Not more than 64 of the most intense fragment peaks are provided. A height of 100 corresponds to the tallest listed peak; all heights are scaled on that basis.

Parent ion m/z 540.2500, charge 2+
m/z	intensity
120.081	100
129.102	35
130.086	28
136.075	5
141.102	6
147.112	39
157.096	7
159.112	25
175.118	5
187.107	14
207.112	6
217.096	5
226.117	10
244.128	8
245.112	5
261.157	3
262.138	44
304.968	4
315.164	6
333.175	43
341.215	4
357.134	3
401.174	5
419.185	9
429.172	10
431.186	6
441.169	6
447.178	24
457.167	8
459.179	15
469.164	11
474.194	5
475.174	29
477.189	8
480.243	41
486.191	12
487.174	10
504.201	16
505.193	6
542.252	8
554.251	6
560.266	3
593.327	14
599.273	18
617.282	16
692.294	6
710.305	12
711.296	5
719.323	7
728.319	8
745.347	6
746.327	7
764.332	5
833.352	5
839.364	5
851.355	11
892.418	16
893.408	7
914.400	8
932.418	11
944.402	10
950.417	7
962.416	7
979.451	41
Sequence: VSFELFADK plus an aluminium ion in place of three protons (+23.958 Da), site not determined, probable
Organism: Mus musculus
Annotation: 147.112 is y1 | 262.138 is y2 | 333.175 is y3 | 480.243 is y4 | 593.327 is y5 | 746.327 is y6 | 187.107 is b2 | 487.174 is b4 | 129.102 is y1-H2O | 130.086 is y1-NH3 | 244.128 is y2-H2O | 245.112 is y2-NH3 | 315.164 is y3-H2O | 728.319 is y6-H2O | 962.416 is y8-H2O | 469.164 is b4-H2O | 159.112 is a2 | 459.179 is a4 | 261.157 is internal-LF | 120.081 is F immonium

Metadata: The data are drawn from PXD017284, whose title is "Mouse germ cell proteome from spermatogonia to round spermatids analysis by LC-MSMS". Biological source: Mus musculus. The sample: material: male germ cells; fraction: fraction 2. Digestion enzyme: trypsin. How were the spectra acquired? On Q Exactive HF, using HCD.